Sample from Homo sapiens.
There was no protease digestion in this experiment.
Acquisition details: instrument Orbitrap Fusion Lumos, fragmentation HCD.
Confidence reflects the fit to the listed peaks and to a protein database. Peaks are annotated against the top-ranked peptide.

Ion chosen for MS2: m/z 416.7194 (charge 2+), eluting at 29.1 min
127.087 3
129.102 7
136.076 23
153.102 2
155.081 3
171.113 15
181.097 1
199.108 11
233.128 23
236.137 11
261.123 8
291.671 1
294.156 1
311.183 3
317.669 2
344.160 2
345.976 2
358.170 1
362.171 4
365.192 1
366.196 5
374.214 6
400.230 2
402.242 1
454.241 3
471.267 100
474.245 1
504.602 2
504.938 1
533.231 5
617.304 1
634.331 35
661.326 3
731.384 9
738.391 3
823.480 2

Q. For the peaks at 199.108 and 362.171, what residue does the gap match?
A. Here the gap is 163.063, a match for tyrosine (Y) with its residue mass of 163.063.

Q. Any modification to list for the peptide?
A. No, nothing to report.

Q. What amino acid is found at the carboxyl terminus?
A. Alanine, written A.

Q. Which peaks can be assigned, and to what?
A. y4 374.214; y5 471.267; y5 2+ 236.137; y6 634.331; y6 2+ 317.669; y7 731.384; y7 2+ 366.196; b2 199.108; b3 362.171; y5-NH3 454.241; y6-NH3 617.304; b2-H2O 181.097; b3-H2O 344.160; a2 171.113; int. PG-CO 127.087; int. PG 155.081; int. PY-CO 233.128; int. PY 261.123; int. PGR 311.183; int. YPGR 474.245; imm. Y 136.076

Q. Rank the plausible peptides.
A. TPYPGRAA
Chance of being right: 99%
Also possible: nothing close